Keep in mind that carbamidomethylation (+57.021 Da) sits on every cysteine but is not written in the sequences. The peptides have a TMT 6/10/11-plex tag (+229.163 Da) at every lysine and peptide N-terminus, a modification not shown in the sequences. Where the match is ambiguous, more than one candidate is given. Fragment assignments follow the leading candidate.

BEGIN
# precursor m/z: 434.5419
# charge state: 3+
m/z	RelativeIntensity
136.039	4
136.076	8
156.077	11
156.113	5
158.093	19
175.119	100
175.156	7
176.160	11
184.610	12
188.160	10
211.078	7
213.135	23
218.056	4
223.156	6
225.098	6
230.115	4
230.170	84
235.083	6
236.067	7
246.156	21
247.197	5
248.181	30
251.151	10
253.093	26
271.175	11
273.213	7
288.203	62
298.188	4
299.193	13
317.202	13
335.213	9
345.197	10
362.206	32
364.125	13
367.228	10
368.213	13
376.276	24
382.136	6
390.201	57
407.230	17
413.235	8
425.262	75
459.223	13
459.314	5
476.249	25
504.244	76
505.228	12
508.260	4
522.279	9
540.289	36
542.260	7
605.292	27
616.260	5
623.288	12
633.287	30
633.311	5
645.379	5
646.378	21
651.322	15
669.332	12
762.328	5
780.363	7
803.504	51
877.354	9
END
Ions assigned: y1 +R = 175.119 | y2 +L = 288.203 | y3 +H = 425.262 | y3++ = 213.135 | y4 +D = 540.289 | y5 +E = 669.332 | b1 +C = 390.201 | b2 +N = 504.244 | b3 +E = 633.287 | b4 +E = 762.328 | b5 +D = 877.354 | y1-NH3 = 158.093 | y2-NH3 = 271.175 | y4-H2O = 522.279 | y5-H2O = 651.322 | y6-H2O = 780.363 | b3-NH3 = 616.260 | a1 = 362.206 | a2 = 476.249 | a3 = 605.292 | int(HL-CO) = 223.156 | int(DH-CO) = 225.098 | int(HL) = 251.151 | int(DH) = 253.093 | int(EDH-H2O) = 364.125 | int(EDH) = 382.136 | cleaved tag = 230.170
Candidates, best first:
1. CNEEDHLR: 65%
2. CNEEDHIR: 30%

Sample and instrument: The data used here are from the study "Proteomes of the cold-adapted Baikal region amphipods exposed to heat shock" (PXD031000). Sample details: organism: Eulimnogammarus verrucosus; material: whole body; mixed conditions: heat shock (24.6 °C, 24 h), control 6 °C before and after exposition, pooled reference. The protease here was trypsin. Instrument used: Q Exactive. Multiply charged fragments may be listed at their singly charged m/z, since the data were charge-deconvoluted.